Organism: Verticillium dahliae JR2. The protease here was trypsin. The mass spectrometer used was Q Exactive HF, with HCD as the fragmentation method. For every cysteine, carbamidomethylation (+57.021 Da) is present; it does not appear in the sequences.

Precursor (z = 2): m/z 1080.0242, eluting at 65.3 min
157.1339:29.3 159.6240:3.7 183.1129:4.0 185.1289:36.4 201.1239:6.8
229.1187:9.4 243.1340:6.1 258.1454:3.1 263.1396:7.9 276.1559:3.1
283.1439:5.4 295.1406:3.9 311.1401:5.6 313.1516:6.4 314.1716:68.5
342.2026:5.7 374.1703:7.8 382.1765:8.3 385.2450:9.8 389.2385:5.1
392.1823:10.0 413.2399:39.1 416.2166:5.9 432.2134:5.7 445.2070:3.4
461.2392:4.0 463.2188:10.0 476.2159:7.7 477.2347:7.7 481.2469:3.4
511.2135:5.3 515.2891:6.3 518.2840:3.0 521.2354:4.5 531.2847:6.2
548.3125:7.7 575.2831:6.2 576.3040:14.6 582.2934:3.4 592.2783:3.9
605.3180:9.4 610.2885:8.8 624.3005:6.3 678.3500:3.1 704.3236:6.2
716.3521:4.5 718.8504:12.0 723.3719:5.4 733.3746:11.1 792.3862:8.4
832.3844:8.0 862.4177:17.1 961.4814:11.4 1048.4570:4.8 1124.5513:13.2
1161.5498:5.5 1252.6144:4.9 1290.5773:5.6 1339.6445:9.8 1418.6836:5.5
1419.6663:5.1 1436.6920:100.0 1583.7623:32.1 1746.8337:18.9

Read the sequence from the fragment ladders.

The precursor's neutral mass is 2158.034 Da, given m/z 1080.0242 and charge 2+.

y fragments, read from the C-terminus, starting with one water and one proton (19.018):
y2 276.1559: +257.1381 = perhaps E + K, or R + T (order unknown)
y3 389.2385: +113.0826 = L/I
y4 518.2840: +129.0455 = E
y5 605.3180: +87.0340 = S
y6 733.3746: +128.0566 = Q
y7 862.4177: +129.0431 = E
y8 961.4814: +99.0637 = V
y9 1124.5513: +163.0699 = Y
y10 1252.6144: +128.0631 = Q
y11 1339.6445: +87.0301 = S
y12 1436.6920: +97.0475 = P
y13 1583.7623: +147.0703 = F
y14 1746.8337: +163.0714 = Y
From the end of the y ladder to the whole peptide (MH+): 412.21 = a gap (residues unknown)

Series: b; read from: N-terminus; start: a proton (1.007):
b2 185.1289: +184.1216 = perhaps A + L/I (order unknown)
b3 314.1716: +129.0427 = E
b4 413.2399: +99.0683 = V
b5 576.3040: +163.0641 = Y
b6 723.3719: +147.0679 = F

Sequence with mass gaps: [184.1216]EVYFPSQYVEQSEL[257.1381]. Read L as L or I.

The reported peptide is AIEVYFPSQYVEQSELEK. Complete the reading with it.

184.1216 Da is AI, whose residues add up to 184.121.
257.1381 Da is EK, whose residues add up to 257.138.
Peptide mass: 2158.047 Da (calculated).

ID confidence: very likely
Identified fragments: 157.1339 [a2], 185.1289 [b2], 201.1239 [int. EV-CO], 229.1187 [int. EV], 243.1340 [int. IE], 258.1454 [y2-H2O], 263.1396 [int. VY], 276.1559 [y2], 283.1439 [int. YF-CO], 295.1406 [int. PSQ-H2O], 311.1401 [int. YF], 313.1516 [int. PSQ], 314.1716 [b3], 342.2026 [int. IEV], 374.1703 [int. EVY-H2O], 385.2450 [a4], 389.2385 [y3], 392.1823 [int. EVY], 413.2399 [b4], 476.2159 [int. PSQY], 518.2840 [y4], 548.3125 [a5], 575.2831 [int. PSQYV], 576.3040 [b5], 605.3180 [y5], 704.3236 [int. PSQYVE], 716.3521 [y6-NH3], 718.8504 [y12^2+], 723.3719 [b6], 733.3746 [y6], 792.3862 [y13^2+], 862.4177 [y7], 961.4814 [y8], 1124.5513 [y9], 1252.6144 [y10], 1339.6445 [y11], 1418.6836 [y12-H2O], 1419.6663 [y12-NH3], 1436.6920 [y12], 1583.7623 [y13], 1746.8337 [y14]